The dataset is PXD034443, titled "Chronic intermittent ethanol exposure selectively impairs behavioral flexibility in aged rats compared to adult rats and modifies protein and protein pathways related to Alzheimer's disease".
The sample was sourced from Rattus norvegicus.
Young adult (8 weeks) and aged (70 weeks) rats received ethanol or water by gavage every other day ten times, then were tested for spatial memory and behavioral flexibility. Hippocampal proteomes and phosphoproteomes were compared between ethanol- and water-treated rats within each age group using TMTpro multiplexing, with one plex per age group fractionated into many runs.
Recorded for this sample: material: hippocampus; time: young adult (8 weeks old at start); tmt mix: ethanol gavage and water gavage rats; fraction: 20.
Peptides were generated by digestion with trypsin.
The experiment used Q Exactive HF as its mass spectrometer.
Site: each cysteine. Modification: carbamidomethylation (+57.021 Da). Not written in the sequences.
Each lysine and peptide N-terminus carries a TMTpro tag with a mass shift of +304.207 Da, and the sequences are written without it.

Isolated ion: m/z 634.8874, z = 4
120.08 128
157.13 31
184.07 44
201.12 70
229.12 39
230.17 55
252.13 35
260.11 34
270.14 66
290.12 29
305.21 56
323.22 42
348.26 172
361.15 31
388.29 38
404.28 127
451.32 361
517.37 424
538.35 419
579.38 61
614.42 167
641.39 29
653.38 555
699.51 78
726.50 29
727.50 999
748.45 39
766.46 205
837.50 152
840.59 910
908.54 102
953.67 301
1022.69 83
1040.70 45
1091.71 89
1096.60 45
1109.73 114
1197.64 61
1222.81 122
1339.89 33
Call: VLPLIISSLVTGMAALDSK
Conf.: 99%
PTMs: only the fixed ones; Chemical formula: C103[13C]14H204N22[15N]4O32S; Calculated monoisotopic mass: 2535.5207 Da; Explained intensity: 87%; Source protein: Excitatory amino acid transporter 1 (Slc1a3, P24942); Precursor neutral mass: 2535.520 Da; Cleavage: one end was not made by the enzyme; Order not shown by the fragments: S8-V10, G12-M13
Annotated peaks: 201.12 internal IS; 229.12 internal LD; 260.11 internal GMA; 290.12 internal TGM; 305.21 cleaved tag; 361.15 internal TGMA; 404.28 b(1); 451.32 y(1); 517.37 b(2); 538.35 y(2); 614.42 b(3); 653.38 y(3); 699.51 a(4); 727.50 b(4); 748.45 y(4)-H2O; 766.46 y(4); 837.50 y(5); 840.59 b(5); 908.54 y(6); 953.67 b(6); 1022.69 b(7)-H2O; 1040.70 b(7); 1096.60 y(8); 1109.73 b(8)-H2O; 1197.64 y(9); 1222.81 b(9)-H2O; 1339.89 b(10)